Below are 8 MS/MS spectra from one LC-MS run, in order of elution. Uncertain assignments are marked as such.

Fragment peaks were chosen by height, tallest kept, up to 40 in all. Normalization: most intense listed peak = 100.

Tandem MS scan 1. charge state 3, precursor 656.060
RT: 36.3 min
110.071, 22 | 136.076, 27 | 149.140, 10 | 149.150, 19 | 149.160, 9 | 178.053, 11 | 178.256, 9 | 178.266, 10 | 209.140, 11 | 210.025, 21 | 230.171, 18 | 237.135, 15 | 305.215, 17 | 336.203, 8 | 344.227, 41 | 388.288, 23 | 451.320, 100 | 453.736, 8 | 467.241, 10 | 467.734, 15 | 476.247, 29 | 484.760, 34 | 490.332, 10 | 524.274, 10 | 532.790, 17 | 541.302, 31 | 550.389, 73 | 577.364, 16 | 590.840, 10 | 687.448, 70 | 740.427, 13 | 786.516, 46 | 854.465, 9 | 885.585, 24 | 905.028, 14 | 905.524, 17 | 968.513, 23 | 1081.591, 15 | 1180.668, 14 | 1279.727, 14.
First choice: K[TMTpro]GSYNNIVVHVK[TMTpro]
Conf.: likely, 75%
Other contenders: [TMTpro]-KGSYNNIVVHVK[TMTpro] - long shot, 15%
Same sequence; the site is what is uncertain.
Protein: Laminin subunit alpha-2 (Lama2, Q60675) | Protein's organism: Mus musculus
Annotation under the best match: 110.07 imm H; 136.08 imm Y; 209.14 internal VH-CO; 237.14 internal VH; 305.22 cleaved tag; 336.20 internal VVH; 344.23 y3²⁺; 451.32 y1; 476.25 b6-NH3²⁺; 484.76 b6²⁺; 490.33 b2; 532.79 b7-NH3²⁺; 541.30 b7²⁺; 550.39 y2; 577.36 b3; 590.84 b8²⁺; 687.45 y3; 740.43 b4; 786.52 y4; 854.47 b5; 885.59 y5; 968.51 b6; 1081.59 b7; 1180.67 b8; 1279.73 b9

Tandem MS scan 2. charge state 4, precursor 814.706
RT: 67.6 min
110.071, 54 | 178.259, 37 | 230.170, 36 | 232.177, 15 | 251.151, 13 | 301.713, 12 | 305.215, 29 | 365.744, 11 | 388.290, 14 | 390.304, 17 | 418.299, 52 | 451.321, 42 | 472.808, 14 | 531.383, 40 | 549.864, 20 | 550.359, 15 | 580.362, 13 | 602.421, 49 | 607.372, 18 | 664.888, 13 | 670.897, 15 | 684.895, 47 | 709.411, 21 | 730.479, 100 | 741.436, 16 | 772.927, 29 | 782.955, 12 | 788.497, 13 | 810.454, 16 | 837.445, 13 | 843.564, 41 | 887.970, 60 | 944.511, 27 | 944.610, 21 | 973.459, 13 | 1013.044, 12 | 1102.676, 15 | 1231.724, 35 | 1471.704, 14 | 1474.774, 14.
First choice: [TMTpro]-ILAQITGTEHLTESEN[Deamidated]DNTK[TMTpro]K[TMTpro]
Conf.: very likely, 95%
Other contenders: [TMTpro]-ILAQITGTEHLTESENDN[Deamidated]TK[TMTpro]K[TMTpro] - long shot, 5%
Same sequence; the site is what is uncertain.
Modified residues: a TMTpro tag on the N-terminus, deamidation on N16, a TMTpro tag on K20 and a TMTpro tag on K21 | Intensity explained: 76% | Protein: PDZ and LIM domain protein 5 (Pdlim5, Q8CI51) | Protein's organism: Mus musculus
Annotation under the best match: 110.07 imm H; 251.15 internal HL; 305.22 cleaved tag; 390.30 a1; 418.30 b1; 451.32 y1; 531.38 b2; 549.86 y4²⁺; 602.42 b3; 607.37 y5²⁺; 664.89 y6²⁺; 684.90 b10²⁺; 730.48 b4; 741.44 b11²⁺; 772.93 y8²⁺; 782.96 b12-H2O²⁺; 810.45 precursor-NH3⁴⁺; 837.45 y9²⁺; 843.56 b5; 887.97 y10²⁺; 944.51 y11²⁺; 944.61 b6; 1013.04 y12²⁺; 1102.68 b8; 1231.72 b9

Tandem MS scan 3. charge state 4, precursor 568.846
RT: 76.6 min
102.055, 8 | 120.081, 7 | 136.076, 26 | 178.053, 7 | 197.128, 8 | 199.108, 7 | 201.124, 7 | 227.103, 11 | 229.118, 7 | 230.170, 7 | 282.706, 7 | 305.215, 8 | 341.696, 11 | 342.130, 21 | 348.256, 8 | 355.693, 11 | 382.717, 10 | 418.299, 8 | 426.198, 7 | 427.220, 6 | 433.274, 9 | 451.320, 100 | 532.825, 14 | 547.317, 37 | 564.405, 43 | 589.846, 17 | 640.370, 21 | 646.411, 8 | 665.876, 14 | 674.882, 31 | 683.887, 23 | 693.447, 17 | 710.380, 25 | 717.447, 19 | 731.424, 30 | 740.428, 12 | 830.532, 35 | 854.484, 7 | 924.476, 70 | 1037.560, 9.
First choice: [TMTpro]-LVEALPHNTSLVELK[TMTpro] with an M+1 precursor
Conf.: near certain, 99%
Modified residues: a TMTpro tag on the N-terminus and a TMTpro tag on K15 | Intensity explained: 58% | Protein: Tropomodulin-1 (Tmod1, P49813) | Protein's organism: Mus musculus
Annotation: 102.06 imm E; 201.12 internal SL; 229.12 internal VE; 282.71 y2²⁺; 305.22 cleaved tag; 418.30 b1; 451.32 y1; 532.83 b7²⁺; 564.41 y2; 589.85 b8²⁺; 640.37 b9²⁺; 646.41 b3; 674.88 b10-H2O²⁺; 683.89 b10²⁺; 693.45 y3; 717.45 b4; 731.42 b11-H2O²⁺; 740.43 b11²⁺; 830.53 b5; 854.48 b13²⁺

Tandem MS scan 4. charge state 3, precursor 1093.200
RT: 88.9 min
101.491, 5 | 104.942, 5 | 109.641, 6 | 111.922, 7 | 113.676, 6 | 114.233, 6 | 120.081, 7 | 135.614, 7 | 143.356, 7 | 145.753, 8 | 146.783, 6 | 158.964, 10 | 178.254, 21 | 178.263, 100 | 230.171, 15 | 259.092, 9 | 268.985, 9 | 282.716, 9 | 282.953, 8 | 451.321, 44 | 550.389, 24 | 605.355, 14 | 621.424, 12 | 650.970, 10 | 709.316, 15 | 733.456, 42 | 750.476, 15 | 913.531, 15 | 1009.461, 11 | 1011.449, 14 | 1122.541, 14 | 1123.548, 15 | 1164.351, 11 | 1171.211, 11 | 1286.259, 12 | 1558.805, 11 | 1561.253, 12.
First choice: [TMTpro]-QTAC[Carbamidomethyl]DELFTNEEEEYSLYEAVK[TMTpro] with an M+1 precursor
Conf.: very likely, 90%
Modified residues: a TMTpro tag on the N-terminus, carbamidomethylation on C4 and a TMTpro tag on K22 | Intensity explained: 31% | Protein: Ubiquitin thioesterase otulin (Otulin, Q3UCV8) | Protein's organism: Mus musculus
Annotation: 120.08 imm F; 451.32 y1; 550.39 y2; 605.36 b3; 621.42 y3; 750.48 y4; 913.53 y5; 1009.46 b6; 1122.54 b7; 1123.55 b7 isotope

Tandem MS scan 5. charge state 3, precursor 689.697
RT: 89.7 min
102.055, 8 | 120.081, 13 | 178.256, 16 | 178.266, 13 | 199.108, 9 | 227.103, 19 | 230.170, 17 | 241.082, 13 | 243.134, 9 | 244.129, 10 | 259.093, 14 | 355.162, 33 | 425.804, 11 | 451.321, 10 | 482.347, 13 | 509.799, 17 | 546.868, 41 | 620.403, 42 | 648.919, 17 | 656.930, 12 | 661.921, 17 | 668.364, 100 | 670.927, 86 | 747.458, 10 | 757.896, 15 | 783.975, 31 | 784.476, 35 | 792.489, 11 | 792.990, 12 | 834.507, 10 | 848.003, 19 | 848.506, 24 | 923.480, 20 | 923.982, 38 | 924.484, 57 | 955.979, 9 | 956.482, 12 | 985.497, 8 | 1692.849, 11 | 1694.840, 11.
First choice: no peptide assigned

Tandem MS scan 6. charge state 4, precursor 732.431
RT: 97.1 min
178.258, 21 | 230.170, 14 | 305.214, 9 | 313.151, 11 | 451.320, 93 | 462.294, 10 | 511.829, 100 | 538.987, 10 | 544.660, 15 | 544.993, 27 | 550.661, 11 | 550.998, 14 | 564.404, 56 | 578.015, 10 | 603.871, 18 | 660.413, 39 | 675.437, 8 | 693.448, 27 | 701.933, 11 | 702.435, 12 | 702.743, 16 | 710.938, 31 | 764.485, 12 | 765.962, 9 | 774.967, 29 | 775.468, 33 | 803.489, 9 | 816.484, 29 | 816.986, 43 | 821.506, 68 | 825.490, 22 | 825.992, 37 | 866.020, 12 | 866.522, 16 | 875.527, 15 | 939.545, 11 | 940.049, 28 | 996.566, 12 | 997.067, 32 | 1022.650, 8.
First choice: [TMTpro]-ADK[TMTpro]VPSLTQTVEN[Deamidated]IGAELK[TMTpro]
Conf.: toss-up, 55%
Other contenders: [TMTpro]-ADK[TMTpro]VPSLTQTVENIGAELK[TMTpro] with an M+1 precursor - toss-up, 40%
Protein: Proton-coupled zinc antiporter SLC30A9, mitochondrial (Slc30a9, Q5IRJ6) | Protein's organism: Mus musculus
Annotation under the best match: 305.21 cleaved tag; 451.32 y1; 462.29 b3²⁺; 511.83 b4²⁺; 564.40 y2; 603.87 b6²⁺; 660.41 b7²⁺; 675.44 y3-H2O; 693.45 y3; 701.93 b8-H2O²⁺; 702.44 b8-H2O²⁺ isotope; 710.94 b8²⁺; 764.49 y4; 765.96 b9-H2O²⁺; 774.97 b9²⁺; 775.47 b9²⁺ isotope; 803.49 y5-H2O; 816.48 b10-H2O²⁺; 816.99 b10-H2O²⁺ isotope; 821.51 y5; 825.49 b10²⁺; 825.99 b10²⁺ isotope; 866.02 b11-H2O²⁺; 866.52 b11-H2O²⁺ isotope; 939.55 b12²⁺; 997.07 b13²⁺; 1022.65 b4

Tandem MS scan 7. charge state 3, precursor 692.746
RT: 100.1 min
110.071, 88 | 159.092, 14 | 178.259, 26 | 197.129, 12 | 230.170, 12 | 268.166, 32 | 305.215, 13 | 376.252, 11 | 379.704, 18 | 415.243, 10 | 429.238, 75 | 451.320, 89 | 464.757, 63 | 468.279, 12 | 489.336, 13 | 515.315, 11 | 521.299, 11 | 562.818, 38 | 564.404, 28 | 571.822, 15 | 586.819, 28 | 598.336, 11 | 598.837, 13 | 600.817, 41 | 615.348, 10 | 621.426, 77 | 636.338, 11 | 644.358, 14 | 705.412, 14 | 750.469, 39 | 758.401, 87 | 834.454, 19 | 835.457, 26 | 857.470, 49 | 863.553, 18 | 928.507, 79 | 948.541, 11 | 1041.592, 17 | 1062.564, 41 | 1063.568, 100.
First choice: [TMTpro]-E[Dehydrated]VENVAITALEGLK[TMTpro]
Conf.: likely, 80%
Other contenders: [TMTpro]-EVE[Dehydrated]NVAITALEGLK[TMTpro] - long shot, 10%
Same sequence; the site is what is uncertain.
Protein: Creatine kinase S-type, mitochondrial (Ckmt2, Q6P8J7) | Protein's organism: Mus musculus
Annotation under the best match: 305.22 cleaved tag; 451.32 y1; 515.32 b2; 564.40 y2; 621.43 y3; 644.36 b3; 750.47 y4; 758.40 b4; 857.47 b5; 863.55 y5; 928.51 b6; 1041.59 b7

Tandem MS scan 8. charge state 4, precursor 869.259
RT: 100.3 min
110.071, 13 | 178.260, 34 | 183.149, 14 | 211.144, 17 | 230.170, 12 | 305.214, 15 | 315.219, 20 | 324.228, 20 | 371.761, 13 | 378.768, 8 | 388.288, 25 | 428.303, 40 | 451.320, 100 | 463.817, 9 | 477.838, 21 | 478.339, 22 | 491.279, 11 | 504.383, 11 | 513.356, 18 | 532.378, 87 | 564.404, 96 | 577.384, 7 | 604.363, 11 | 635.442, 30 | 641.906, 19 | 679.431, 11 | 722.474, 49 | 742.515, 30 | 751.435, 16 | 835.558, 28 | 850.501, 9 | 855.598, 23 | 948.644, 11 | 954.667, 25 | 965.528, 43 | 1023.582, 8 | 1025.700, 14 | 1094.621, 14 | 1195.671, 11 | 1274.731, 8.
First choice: K[TMTpro]VPILVAQEGDSLQQLNDSSVIISALK[TMTpro]
Conf.: toss-up, 60%
Other contenders: [TMTpro]-KVPILVAQEGDSLQQLNDSSVIISALK[TMTpro] - toss-up, 40%
Same sequence; the site is what is uncertain.
Protein: Prostaglandin E synthase 2 (Ptges2, Q8BWM0) | Protein's organism: Mus musculus
Annotation under the best match: 183.15 internal PI-CO; 211.14 internal PI; 305.21 cleaved tag; 315.22 b3²⁺; 324.23 internal PIL; 371.76 b4²⁺; 428.30 b5²⁺; 451.32 y1; 477.84 b6²⁺; 478.34 b6²⁺ isotope; 504.38 a2; 513.36 b7²⁺; 532.38 b2; 564.40 y2; 577.38 b8²⁺; 635.44 y3; 641.91 b9²⁺; 722.47 y4; 742.52 b4; 835.56 y5; 855.60 b5; 948.64 y6; 954.67 b6; 1025.70 b7

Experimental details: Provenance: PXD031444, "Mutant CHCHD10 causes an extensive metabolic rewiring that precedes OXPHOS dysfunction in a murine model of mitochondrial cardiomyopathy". The sample under study is from Mus musculus. Experimental condition: material: heart. Enzyme used for proteolysis: trypsin. Which instrument and fragmentation? Orbitrap Fusion Lumos and HCD.